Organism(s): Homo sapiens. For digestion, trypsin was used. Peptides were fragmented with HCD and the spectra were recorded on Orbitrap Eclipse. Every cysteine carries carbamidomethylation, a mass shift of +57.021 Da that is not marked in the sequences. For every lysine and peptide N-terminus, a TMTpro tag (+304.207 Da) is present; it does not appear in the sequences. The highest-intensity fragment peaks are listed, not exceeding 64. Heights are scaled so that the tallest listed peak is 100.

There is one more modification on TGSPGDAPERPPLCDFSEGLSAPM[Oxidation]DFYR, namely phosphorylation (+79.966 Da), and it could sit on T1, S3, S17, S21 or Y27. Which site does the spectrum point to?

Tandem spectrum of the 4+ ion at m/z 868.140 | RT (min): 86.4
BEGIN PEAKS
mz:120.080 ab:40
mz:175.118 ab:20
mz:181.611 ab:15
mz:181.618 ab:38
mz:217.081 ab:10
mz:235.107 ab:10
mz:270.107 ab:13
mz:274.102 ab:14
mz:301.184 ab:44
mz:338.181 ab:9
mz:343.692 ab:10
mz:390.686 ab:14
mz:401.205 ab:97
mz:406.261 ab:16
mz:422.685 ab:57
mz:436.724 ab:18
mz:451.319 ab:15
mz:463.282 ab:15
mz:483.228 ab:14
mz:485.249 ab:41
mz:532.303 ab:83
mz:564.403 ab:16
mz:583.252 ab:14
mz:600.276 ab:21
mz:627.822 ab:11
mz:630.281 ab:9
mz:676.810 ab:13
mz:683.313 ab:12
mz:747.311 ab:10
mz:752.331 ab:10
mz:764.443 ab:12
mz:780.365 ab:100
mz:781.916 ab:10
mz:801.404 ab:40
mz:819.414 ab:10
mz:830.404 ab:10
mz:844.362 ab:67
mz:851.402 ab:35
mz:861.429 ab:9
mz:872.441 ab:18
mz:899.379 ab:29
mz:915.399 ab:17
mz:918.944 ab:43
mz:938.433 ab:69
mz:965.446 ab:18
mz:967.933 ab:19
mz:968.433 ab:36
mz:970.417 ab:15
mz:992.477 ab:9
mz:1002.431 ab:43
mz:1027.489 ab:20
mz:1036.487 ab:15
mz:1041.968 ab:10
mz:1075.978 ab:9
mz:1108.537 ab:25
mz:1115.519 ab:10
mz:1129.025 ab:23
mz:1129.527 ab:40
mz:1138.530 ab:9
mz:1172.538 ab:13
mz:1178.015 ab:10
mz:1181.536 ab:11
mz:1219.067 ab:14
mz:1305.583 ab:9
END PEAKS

The modification is on S3: TGS[Phospho]PGDAPERPPLCDFSEGLSAPM[Oxidation]DFYR. A modification at S3 accounts for b1 at 406.261 and b2 at 463.282, whereas one at T1 does not. The fragment evidence, b6 at 899.379, b15 2+ at 967.933 and b7 at 970.417, agrees with S3 but not with S17. The ion evidence from b6 at 899.379, b15 2+ at 967.933 and y8 at 1002.431 matches a modified S3 and not a modification on S21.

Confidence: 0.99
Peak annotations: 175.12 y1 | 338.18 y2 | 485.25 y3 | 600.28 y4 | 747.31 y5 | 844.36 y6 | 422.69 y6 2+ | 915.40 y7 | 1002.43 y8 | 1115.52 y9 | 1172.54 y10 | 406.26 b1 | 463.28 b2 | 630.28 b3 | 899.38 b6 | 970.42 b7 | 676.81 b10 2+ | 830.40 b13 2+ | 967.93 b15 2+ | 1178.02 b19 2+ | 583.25 y4-NH3 | 683.31 y5-CH4SO | 780.37 y6-CH4SO | 390.69 y6-CH4SO 2+ | 851.40 y7-CH4SO | 938.43 y8-CH4SO | 1108.54 y10-CH4SO | 532.30 b3-H3PO4 | 801.40 b6-H3PO4 | 872.44 b7-H3PO4 | 627.82 b10-H3PO4 2+ | 861.43 b14-H3PO4 2+ | 918.94 b15-H3PO4 2+ | 992.48 b16-H3PO4 2+ | 1075.98 b17-H2O 2+ | 1129.03 b19-H3PO4 2+ | 217.08 internal SE | 235.11 internal FS | 270.11 internal PGD | 274.10 internal SEG | 120.08 Imm-F | 968.43 b15 2+ isotope | 1129.53 b19-H3PO4 2+ isotope